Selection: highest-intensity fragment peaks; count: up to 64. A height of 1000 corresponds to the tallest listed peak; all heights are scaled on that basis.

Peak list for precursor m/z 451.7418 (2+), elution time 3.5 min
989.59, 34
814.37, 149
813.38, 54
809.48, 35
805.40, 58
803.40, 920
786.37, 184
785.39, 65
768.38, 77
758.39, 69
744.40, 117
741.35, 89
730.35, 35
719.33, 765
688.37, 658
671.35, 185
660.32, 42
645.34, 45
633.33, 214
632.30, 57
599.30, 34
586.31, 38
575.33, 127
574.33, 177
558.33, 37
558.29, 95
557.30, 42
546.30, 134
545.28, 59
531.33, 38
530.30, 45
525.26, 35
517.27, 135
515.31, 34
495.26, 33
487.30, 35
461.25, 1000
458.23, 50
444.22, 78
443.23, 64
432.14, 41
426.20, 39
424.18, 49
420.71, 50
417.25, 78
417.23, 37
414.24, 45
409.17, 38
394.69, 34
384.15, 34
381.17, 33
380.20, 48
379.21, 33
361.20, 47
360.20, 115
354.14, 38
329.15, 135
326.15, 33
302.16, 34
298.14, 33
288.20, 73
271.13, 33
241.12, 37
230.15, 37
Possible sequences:
1) VDNITGQR, probability 0.99
Molecular formula: C36H63N13O14
Calculated mass: 901.4617 Da
Bonds covered: 5 of 7
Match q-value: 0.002
Organism: Homo sapiens
Specificity: one end was not made by the enzyme
Order taken from the database: G6-R8
Interpreted peaks:
| m/z | ion |
|---|---|
| 329.15 | b3+ |
| 360.20 | y3+ |
| 443.23 | y4-H2O+ |
| 444.22 | y4-NH3+ |
| 461.25 | y4+ |
| 525.26 | b5-H2O+ |
| 557.30 | y5-NH3+ |
| 574.33 | y5+ |
| 671.35 | y6-NH3+ |
| 688.37 | y6+ |
| 785.39 | y7-H2O+ |
| 786.37 | y7-NH3+ |
| 803.40 | y7+ |

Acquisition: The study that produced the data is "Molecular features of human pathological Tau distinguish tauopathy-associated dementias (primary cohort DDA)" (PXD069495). The sample originates from Homo sapiens. The sample: material: cerebral cortex; clinical group: Alzheimer disease; extract: sarkosyl-insoluble fraction. Proteins were subjected to digestion with trypsin. The mass spectrometer was timsTOF Pro.